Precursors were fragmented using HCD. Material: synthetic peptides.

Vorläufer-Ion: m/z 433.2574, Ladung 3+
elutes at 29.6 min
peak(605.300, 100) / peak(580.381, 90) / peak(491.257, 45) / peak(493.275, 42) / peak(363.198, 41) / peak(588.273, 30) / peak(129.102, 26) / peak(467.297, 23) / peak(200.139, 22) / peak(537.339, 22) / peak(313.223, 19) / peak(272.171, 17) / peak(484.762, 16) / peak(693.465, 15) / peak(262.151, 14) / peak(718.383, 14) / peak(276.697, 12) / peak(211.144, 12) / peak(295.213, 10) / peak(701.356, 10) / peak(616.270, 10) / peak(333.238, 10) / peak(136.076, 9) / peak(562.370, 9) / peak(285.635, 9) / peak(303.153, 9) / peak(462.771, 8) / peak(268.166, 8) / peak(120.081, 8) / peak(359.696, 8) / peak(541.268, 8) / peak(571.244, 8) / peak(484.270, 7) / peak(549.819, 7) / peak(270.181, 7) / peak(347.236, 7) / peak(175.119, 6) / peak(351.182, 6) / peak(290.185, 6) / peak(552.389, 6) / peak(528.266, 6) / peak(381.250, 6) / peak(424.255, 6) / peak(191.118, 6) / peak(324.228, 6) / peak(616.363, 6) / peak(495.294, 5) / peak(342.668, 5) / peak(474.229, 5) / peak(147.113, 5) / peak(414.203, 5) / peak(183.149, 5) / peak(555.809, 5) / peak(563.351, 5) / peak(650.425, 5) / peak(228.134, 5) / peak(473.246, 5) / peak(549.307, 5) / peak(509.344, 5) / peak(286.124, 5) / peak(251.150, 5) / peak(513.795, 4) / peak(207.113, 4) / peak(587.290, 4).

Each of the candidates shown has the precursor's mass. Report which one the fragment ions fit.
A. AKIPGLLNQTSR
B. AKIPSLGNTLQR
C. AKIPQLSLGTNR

A fits best. Matched b and y ions: 16 for A, 5 for B and 5 for C.

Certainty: 99%
Assignments: 175.119 y1; 183.149 int IP-CO; 200.139 b2; 211.144 int IP; 228.134 int LN; 262.151 y2; 268.166 int IPG; 295.213 b3-H2O; 303.153 y5++; 313.223 b3; 347.236 b7++; 351.182 y6-NH3++; 359.696 y6++; 363.198 y3; 381.250 int IPGL; 467.297 b5; 473.246 y4-H2O; 474.229 y4-NH3; 484.270 y9-H2O++; 484.762 y9-NH3++; 491.257 y4; 493.275 y9++; 495.294 int PGLLN; 549.819 y10++; 552.389 a6; 562.370 b6-H2O; 563.351 b6-NH3; 580.381 b6; 587.290 y5-H2O; 588.273 y5-NH3; 605.300 y5; 693.465 b7; 701.356 y6-NH3; 718.383 y6